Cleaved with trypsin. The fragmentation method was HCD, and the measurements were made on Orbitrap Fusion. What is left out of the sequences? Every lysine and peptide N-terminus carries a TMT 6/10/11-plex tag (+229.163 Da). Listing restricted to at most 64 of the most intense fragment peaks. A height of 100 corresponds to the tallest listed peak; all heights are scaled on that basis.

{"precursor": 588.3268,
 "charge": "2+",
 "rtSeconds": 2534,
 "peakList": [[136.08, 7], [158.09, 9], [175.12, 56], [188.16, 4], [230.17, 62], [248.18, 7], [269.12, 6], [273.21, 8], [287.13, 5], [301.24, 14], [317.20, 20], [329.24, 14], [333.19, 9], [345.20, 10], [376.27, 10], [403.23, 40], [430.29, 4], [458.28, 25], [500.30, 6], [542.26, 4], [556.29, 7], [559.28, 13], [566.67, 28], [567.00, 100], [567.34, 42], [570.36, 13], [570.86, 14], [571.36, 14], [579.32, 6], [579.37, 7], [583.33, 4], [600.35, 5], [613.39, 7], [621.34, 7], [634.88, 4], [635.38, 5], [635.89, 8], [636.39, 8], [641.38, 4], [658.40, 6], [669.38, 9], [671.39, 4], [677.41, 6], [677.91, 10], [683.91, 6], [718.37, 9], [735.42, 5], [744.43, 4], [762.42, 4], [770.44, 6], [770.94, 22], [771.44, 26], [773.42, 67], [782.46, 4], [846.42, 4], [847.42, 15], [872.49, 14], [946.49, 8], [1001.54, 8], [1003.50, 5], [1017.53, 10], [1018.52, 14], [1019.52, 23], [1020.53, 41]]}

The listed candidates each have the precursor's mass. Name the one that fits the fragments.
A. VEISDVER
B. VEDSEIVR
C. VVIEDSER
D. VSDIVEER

Best fit: A
Matched fragment ions of the b and y series: 11 for A, 6 for B, 5 for C and 5 for D.

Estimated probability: 99%
Peak assignments:
- y1-NH3, 158.09
- y1, 175.12
- tag ion, 230.17
- y2-NH3, 287.13
- a1, 301.24
- b1, 329.24
- y3, 403.23
- a2, 430.29
- b2, 458.28
- b3, 571.36
- precursor-H2O++, 579.32
- b4, 658.40
- y6, 718.37
- b5, 773.42
- y7, 847.42
- b6, 872.49
- b7, 1001.54